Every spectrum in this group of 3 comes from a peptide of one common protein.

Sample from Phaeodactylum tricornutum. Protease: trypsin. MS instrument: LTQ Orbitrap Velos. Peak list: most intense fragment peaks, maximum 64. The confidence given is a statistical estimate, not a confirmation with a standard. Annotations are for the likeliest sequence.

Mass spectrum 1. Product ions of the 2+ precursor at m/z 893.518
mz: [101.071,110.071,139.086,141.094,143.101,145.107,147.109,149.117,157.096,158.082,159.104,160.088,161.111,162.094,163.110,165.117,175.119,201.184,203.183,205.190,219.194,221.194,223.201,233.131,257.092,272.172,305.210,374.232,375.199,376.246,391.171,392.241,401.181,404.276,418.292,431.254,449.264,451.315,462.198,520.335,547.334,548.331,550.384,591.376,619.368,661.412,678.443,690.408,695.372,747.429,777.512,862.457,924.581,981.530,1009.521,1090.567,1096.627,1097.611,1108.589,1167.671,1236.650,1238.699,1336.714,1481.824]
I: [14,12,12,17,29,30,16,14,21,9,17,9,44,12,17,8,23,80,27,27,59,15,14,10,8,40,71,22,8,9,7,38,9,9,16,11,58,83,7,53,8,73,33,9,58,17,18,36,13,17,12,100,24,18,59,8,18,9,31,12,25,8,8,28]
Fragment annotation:
451.315 y1
550.384 y2
678.443 y3
777.512 y4
924.581 y5
1096.627 y7
1167.671 y8
1238.699 y9
392.241 b1
449.264 b2
548.331 b3
619.368 b4
690.408 b5
747.429 b6
862.457 b7
1009.521 b8
1108.589 b9
1236.650 b10
661.412 y3-NH3
431.254 b2-H2O
1090.567 b9-H2O
520.335 a3
591.376 a4
981.530 a8
157.096 int. GV
375.199 int. FVQ
101.071 imm Q
305.210 whole tag
Proposed sequence: (+304.21)-SGVAAGDFVQVK(+304.21) (prob. 99%)

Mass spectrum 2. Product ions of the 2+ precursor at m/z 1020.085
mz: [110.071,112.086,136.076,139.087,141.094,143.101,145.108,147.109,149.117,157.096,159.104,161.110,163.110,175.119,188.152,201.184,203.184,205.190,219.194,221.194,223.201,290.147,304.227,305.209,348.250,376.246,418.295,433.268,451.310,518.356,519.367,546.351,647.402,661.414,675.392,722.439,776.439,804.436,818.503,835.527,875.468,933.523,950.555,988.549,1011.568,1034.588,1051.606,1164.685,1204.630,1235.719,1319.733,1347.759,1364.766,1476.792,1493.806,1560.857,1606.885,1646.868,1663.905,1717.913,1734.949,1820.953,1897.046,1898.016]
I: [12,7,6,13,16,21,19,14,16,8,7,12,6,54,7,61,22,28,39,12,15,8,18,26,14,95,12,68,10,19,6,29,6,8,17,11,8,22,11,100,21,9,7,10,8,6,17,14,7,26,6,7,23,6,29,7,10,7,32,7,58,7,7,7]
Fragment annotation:
175.119 y1
290.147 y2
722.439 y3
835.527 y4
950.555 y5
1051.606 y6
1164.685 y7
1235.719 y8
1364.766 y9
1493.806 y10
1606.885 y11
1663.905 y12
376.246 b1
433.268 b2
546.351 b3
675.392 b4
804.436 b5
875.468 b6
988.549 b7
1204.630 b9
818.503 y4-NH3
933.523 y5-NH3
1034.588 y6-NH3
1476.792 y10-NH3
1646.868 y12-NH3
348.250 a1
518.356 a3
647.402 a4
776.439 a5
1011.568 parent-NH3++
661.414 int. DLK(+304.21)
112.086 imm R-NH3
305.209 whole tag
Proposed sequence: (+304.21)-AGIEEAITDLK(+304.21)DR (prob. 99%)

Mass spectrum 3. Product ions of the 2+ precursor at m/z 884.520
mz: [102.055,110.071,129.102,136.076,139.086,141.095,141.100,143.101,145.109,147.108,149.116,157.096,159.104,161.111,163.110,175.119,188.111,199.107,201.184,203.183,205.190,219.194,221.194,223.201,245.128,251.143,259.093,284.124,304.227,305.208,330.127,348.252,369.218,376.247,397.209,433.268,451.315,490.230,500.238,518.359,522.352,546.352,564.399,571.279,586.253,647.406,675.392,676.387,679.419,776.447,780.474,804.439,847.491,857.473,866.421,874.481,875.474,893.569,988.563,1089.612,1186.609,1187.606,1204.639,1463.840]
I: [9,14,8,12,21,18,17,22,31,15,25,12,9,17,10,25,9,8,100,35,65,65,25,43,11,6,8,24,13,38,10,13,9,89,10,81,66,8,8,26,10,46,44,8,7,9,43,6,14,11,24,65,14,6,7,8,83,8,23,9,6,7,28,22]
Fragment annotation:
451.315 y1
564.399 y2
679.419 y3
780.474 y4
893.569 y5
376.247 b1
433.268 b2
546.352 b3
675.392 b4
804.439 b5
875.474 b6
988.563 b7
1089.612 b8
1204.639 b9
857.473 b6-H2O
1186.609 b9-H2O
348.252 a1
518.359 a3
776.447 a5
259.093 int. EE
330.127 int. EEA
102.055 imm E
1187.606 b9-H2O isotope
Proposed sequence: (+304.21)-AGIEEAITDLK(+304.21) (prob. 99%)

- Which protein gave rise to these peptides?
  Histone linker H1 (H1, B7FX66).

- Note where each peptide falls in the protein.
  AGIEEAITDLK (54-64), AGIEEAITDLKDR (54-66), SGVAAGDFVQVK (99-110).

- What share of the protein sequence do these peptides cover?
  The protein has 229 residues and they cover 25 of them (11%).